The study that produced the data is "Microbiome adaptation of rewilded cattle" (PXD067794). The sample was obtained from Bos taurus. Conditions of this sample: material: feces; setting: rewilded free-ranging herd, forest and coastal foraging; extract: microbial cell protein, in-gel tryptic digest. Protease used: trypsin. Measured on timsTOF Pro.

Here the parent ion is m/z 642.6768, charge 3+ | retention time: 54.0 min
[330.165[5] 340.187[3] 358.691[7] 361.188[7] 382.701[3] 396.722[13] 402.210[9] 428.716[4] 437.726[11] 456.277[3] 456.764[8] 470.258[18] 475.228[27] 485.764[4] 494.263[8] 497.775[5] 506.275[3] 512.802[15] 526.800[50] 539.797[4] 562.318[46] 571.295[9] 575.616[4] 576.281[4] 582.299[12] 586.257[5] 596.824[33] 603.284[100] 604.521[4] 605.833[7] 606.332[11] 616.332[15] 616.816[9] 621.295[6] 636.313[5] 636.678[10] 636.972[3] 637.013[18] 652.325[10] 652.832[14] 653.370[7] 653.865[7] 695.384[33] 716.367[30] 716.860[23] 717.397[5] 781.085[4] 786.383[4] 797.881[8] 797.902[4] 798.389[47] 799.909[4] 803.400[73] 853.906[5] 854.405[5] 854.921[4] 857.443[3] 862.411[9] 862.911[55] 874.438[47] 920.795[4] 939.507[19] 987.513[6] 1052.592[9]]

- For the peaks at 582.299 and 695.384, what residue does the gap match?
  For a gap of 113.085, the match is leucine or isoleucine (L/I), with residue mass 113.084.

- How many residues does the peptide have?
  Residue count: 17.

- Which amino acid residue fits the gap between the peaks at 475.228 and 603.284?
  Measured gap 128.056 versus residue mass 128.059: a match to glutamine (Q).

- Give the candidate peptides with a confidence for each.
  ARPQELPFLASIQNQ[+0.9840]GR (strong, 90%); else ARPQELPFLASIQN[+0.9840]QGR (very weak, 5%)
The doubt is over which residue is modified.

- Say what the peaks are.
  [(603.28, "y5+"), (803.40, "y7+"), (526.80, "b9++"), (874.44, "y8+"), (562.32, "b10++"), (695.38, "b6+"), (596.82, "b11-H2O++"), (716.37, "y6+"), (475.23, "y4+"), (939.51, "b8+"), (470.26, "b8++"), (637.01, "p-NH3+++"), (616.33, "y11++"), (396.72, "b7++"), (582.30, "b5+"), (437.73, "y8++"), (636.68, "p-H2O+++"), (402.21, "y7++"), (1052.59, "b9+"), (494.26, "y9++"), (358.69, "y6++"), (605.83, "b11++"), (653.87, "b12-NH3++"), (361.19, "y3+"), (653.37, "b12-H2O++"), (987.51, "y9+"), (586.26, "y5-NH3+"), (717.40, "b13-H2O++"), (786.38, "y7-NH3+"), (428.72, "y8-H2O++"), (340.19, "int. ELP")]

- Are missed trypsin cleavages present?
  None were missed.

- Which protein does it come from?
  Azurocidin (AZU1, A0AAA9RU90), residues 239 to 255.

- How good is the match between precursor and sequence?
  Since the calculated m/z is 642.6779, the error works out to -1.7 ppm.

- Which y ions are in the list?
  y3, y4, y5, y6, y7, y8, y9 and y11.